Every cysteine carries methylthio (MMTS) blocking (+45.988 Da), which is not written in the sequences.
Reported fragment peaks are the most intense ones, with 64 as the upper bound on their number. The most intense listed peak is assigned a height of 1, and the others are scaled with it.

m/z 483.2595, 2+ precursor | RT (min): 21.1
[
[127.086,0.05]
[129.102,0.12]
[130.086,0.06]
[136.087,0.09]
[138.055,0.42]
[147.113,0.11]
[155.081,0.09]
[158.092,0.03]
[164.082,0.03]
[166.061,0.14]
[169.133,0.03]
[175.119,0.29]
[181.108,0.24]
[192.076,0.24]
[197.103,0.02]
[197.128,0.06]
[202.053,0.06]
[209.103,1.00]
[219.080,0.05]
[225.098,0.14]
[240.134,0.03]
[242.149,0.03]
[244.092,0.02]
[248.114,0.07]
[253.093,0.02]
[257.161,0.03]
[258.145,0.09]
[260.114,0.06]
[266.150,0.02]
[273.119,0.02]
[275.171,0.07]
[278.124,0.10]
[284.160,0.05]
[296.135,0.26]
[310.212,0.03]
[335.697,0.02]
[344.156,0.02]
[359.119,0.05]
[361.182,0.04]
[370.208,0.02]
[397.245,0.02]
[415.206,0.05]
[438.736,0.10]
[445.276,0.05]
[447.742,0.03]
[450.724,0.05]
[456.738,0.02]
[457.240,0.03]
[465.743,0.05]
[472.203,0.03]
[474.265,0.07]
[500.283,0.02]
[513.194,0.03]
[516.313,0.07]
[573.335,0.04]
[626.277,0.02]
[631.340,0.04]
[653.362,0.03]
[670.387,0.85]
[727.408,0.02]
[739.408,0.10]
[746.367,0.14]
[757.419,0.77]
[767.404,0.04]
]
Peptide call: AHSPVIADR (0.99)
Chemical formula: C41H68N14O13
Calculated monoisotopic mass: 964.5090 Da
Precursor error: -4.7 ppm
Explained intensity: 63%
Protein: Ig-like domain-containing protein (MARPO_0023s0068, A0A2R6XCJ3)
Annotation: y1 = 175.119, y3 = 361.182, y4 = 474.265, y5 = 573.335, y6 = 670.387, y6 2+ = 335.697, y7 = 757.419, y8 2+ = 447.742, b2 = 209.103, b3 = 296.135, y1-NH3 = 158.092, y2-NH3 = 273.119, y3-NH3 = 344.156, y4-NH3 = 457.240, y6-NH3 = 653.362, y7-H2O = 739.408, y7-H2O 2+ = 370.208, y8-H2O 2+ = 438.736, b3-H2O = 278.124, a2 = 181.108, internal PV-CO = 169.133, internal HS-CO = 197.103, internal PV = 197.128, internal HS = 225.098, internal SPV-H2O = 266.150, internal SPV = 284.160, internal PVI = 310.212, internal SPVI = 397.245
Looks chimeric with: AM(+15.99)DDAGLQK, charge 2, m/z 482.72; its peaks: y1 = 147.113, b2 = 219.080, y2 = 275.171, y4 = 445.276, y5 = 516.313, y6 = 631.340, y7 = 746.367

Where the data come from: The sample was obtained from Marchantia polymorpha. Digest: trypsin. Tandem mass spectra were obtained on Orbitrap Exploris 480 by means of HCD fragmentation.